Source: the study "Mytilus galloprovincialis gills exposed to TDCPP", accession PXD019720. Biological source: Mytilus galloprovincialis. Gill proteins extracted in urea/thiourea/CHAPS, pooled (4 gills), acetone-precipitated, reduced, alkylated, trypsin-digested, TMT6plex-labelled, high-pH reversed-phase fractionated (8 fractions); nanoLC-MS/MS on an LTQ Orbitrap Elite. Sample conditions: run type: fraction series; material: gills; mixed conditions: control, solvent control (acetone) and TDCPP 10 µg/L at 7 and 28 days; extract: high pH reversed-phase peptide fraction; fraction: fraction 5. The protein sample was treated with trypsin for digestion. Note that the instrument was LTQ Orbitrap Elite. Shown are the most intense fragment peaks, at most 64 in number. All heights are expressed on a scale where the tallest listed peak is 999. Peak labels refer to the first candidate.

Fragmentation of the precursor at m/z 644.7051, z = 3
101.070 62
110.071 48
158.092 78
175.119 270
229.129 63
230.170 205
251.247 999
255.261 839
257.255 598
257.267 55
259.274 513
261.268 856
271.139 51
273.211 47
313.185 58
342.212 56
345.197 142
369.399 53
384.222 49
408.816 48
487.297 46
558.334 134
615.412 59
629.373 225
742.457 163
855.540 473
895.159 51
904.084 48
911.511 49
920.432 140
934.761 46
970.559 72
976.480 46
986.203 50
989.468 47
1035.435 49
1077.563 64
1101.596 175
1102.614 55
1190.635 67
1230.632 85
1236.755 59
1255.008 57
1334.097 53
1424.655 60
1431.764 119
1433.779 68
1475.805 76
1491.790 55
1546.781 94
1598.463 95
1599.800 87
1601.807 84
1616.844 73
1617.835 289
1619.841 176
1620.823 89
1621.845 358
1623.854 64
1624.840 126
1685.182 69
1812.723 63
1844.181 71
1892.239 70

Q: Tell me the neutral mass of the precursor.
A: The value is 1931.093 Da, the product of (m/z − 1.00728) and 3.

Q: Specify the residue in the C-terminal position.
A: R = arginine.

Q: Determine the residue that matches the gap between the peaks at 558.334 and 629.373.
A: The gap is 71.039, which matches alanine (A), residue mass 71.037.

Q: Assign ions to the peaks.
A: immonium Q at 101.07; y(1)-NH3 at 158.09; y(1) at 175.12; y(2)-NH3 at 229.13; tag ion at 230.17; int. AAQ at 271.14; int. AQL at 313.19; y(3)-NH3 at 342.21; b(1) at 345.20; int. LAAQ at 384.22; y(4) at 487.30; y(5) at 558.33; y(6) at 629.37; y(7) at 742.46; y(8) at 855.54; y(9) at 970.56; b(5) at 1077.56; y(10) at 1101.60; b(6) at 1190.64; y(11) at 1230.63

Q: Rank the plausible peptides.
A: [TMT6plex]-DK[TMT6plex]EMDLLAAQLAR [0.99]